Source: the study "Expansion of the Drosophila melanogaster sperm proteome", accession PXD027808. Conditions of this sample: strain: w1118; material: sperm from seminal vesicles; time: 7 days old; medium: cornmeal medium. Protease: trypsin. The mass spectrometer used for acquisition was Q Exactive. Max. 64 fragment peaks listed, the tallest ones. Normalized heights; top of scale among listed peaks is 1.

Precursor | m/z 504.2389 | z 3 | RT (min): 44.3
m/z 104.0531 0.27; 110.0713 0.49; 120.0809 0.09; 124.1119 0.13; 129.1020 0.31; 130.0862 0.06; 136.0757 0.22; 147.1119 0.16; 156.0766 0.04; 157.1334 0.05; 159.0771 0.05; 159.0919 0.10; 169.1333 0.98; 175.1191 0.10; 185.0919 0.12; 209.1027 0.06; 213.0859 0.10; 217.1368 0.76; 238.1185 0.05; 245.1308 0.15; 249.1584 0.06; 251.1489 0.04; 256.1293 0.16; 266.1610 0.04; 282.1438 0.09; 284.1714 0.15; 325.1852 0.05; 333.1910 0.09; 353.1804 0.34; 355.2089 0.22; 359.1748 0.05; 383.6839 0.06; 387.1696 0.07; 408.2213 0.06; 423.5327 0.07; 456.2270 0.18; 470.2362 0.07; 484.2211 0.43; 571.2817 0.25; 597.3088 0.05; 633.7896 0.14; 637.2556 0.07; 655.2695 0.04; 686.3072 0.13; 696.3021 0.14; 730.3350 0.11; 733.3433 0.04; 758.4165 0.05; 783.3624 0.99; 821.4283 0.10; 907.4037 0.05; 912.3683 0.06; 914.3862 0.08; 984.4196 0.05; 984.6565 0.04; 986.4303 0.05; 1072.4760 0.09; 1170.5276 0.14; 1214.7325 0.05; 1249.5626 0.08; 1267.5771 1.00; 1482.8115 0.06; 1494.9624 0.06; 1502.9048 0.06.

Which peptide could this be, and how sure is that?
IMPPSAMPDTDAHK (almost certain)

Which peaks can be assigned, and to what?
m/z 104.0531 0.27 imm(M); 110.0713 0.49 imm(H); 120.0809 0.09 n/a; 124.1119 0.13 n/a; 129.1020 0.31 y1-H2O; 130.0862 0.06 y1-NH3; 136.0757 0.22 n/a; 147.1119 0.16 y1; 156.0766 0.04 n/a; 157.1334 0.05 n/a; 159.0771 0.05 SA internal; 159.0919 0.10 n/a; 169.1333 0.98 n/a; 175.1191 0.10 n/a; 185.0919 0.12 PS internal; 209.1027 0.06 AH internal; 213.0859 0.10 PD internal; 217.1368 0.76 a2; 238.1185 0.05 PSA-H2O internal; 245.1308 0.15 b2; 249.1584 0.06 n/a; 251.1489 0.04 n/a; 256.1293 0.16 PSA internal; 266.1610 0.04 y2-H2O; 282.1438 0.09 PPS internal; 284.1714 0.15 y2; 325.1852 0.05 n/a; 333.1910 0.09 n/a; 353.1804 0.34 PPSA internal; 355.2089 0.22 y3; 359.1748 0.05 n/a; 383.6839 0.06 n/a; 387.1696 0.07 PSAM internal; 408.2213 0.06 n/a; 423.5327 0.07 n/a; 456.2270 0.18 n/a; 470.2362 0.07 y4; 484.2211 0.43 y9-H2O++; 571.2817 0.25 y5; 597.3088 0.05 b6; 633.7896 0.14 y12++; 637.2556 0.07 PDTDAH internal; 655.2695 0.04 n/a; 686.3072 0.13 y6; 696.3021 0.14 n/a; 730.3350 0.11 n/a; 733.3433 0.04 n/a; 758.4165 0.05 n/a; 783.3624 0.99 y7; 821.4283 0.10 n/a; 907.4037 0.05 n/a; 912.3683 0.06 n/a; 914.3862 0.08 y8; 984.4196 0.05 n/a; 984.6565 0.04 n/a; 986.4303 0.05 n/a; 1072.4760 0.09 y10; 1170.5276 0.14 n/a; 1214.7325 0.05 n/a; 1249.5626 0.08 y12-NH3; 1267.5771 1.00 n/a; 1482.8115 0.06 n/a; 1494.9624 0.06 n/a; 1502.9048 0.06 n/a.

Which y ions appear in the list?
y1, y2, y3, y4, y5, y6, y7, y8, y10 and y12.

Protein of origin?
FI06517p (CG8959-RA, C1C543), residues 795 to 808 (other genes whose proteins hold it: 2).